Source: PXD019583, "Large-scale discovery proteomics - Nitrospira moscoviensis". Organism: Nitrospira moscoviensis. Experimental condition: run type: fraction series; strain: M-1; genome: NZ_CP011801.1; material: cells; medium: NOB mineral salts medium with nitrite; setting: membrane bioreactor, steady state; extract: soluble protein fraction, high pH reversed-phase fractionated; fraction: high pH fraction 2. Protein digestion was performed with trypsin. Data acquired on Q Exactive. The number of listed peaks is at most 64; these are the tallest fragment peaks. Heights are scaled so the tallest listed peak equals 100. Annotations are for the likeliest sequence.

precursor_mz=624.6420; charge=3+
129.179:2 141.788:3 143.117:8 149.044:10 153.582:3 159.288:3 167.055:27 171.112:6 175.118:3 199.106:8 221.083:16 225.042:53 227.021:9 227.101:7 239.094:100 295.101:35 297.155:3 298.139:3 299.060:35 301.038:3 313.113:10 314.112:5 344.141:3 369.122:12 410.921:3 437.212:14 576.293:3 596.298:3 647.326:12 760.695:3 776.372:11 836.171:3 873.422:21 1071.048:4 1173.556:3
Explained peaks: 873.422 y8, 437.212 y8 2+, 647.326 y6, 776.372 y7, 143.117 a2, 171.112 b2, 175.118 y1, 576.293 y5
Peptide call: AVVEDEVSGLPEAAQMAR (fairly confident)
Chemical formula: C78H130N22O29S
Monoisotopic mass: 1870.9095 Da
Precursor mass error: -2.8 ppm
Share of listed intensity explained: 18%
Bonds covered: 6 of 17
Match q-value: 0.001
Taxon: Nitrospira moscoviensis
Observed mass: 1870.904 Da
Residues the ladder does not order: A1-V2, V3-L10, A14-A17